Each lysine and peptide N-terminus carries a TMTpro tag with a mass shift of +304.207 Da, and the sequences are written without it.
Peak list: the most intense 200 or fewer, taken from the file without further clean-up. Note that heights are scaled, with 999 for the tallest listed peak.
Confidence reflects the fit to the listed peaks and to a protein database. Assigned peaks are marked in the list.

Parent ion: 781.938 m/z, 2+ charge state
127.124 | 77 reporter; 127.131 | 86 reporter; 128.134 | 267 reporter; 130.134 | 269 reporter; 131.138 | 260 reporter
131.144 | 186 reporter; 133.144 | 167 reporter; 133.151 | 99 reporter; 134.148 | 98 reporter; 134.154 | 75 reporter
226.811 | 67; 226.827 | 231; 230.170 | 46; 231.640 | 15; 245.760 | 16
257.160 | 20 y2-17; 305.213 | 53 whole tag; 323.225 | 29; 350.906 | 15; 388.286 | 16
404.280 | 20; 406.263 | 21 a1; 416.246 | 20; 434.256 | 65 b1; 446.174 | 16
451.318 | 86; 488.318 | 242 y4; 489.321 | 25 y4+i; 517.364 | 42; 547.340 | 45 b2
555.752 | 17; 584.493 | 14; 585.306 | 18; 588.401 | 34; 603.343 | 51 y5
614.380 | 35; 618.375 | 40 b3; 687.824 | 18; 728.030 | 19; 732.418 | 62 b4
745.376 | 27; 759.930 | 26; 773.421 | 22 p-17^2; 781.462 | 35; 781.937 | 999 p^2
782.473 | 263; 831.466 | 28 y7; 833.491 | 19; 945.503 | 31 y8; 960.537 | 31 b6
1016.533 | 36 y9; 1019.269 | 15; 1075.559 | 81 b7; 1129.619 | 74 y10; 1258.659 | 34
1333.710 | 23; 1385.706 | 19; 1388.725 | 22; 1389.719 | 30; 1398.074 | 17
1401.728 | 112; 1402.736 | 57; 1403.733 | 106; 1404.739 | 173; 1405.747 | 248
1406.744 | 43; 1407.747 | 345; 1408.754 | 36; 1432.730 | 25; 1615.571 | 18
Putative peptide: ELANVQ(+0.98)DLTVR
ID confidence: almost certain, 98%
Competing matches: nothing close
Modified residues: deamidation on Q6; Bond coverage: 6 of 10; Neutral mass: 1561.861 Da; Order taken from the database: V5-Q6, L8-R11

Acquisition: Protein cleavage by trypsin. The experiment used Orbitrap Fusion Lumos as its mass spectrometer.